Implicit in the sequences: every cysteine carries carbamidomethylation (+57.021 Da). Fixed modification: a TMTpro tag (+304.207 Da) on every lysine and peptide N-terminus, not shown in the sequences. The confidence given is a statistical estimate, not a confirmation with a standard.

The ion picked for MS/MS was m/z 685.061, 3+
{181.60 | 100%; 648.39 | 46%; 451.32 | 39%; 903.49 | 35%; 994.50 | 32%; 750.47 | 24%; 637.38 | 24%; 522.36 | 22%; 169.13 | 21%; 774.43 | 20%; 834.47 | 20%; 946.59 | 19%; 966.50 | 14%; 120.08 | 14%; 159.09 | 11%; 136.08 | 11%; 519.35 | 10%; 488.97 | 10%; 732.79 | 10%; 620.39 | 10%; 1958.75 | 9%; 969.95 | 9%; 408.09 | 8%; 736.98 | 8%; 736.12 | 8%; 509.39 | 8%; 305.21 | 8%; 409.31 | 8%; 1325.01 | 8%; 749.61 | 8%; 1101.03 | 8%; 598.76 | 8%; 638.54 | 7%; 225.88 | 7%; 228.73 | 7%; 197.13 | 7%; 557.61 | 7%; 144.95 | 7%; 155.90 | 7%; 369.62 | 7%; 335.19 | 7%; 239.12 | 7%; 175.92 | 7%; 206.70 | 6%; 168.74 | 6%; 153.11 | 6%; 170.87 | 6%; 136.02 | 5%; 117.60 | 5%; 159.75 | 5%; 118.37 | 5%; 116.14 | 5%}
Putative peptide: TLEWCLPVIDAK
Estimated confidence: 99%
Modified residues: only the fixed ones
Monoisotopic mass: 2052.1575 Da
Matched intensity: 39%
Backbone bonds with an ion: 9 of 11
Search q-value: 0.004
Organism: Mus musculus
Fragment assignments:
ion	m/z
y1+	451.32
y2+	522.36
y3+	637.38
y4+	750.47
y6+	946.59
b2+	519.35
b3+	648.39
b4+	834.47
b5+	994.50
a3+	620.39
a5+	966.50
W immonium	159.09
cleaved tag	305.21

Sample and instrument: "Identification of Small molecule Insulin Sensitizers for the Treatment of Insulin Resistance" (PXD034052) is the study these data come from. Sample: Mus musculus. Conditions of this sample: multiplex: pooled TMTpro-16plex channels of mixed experimental conditions. Proteins were cut into peptides with trypsin. Acquisition: HCD on Orbitrap Eclipse.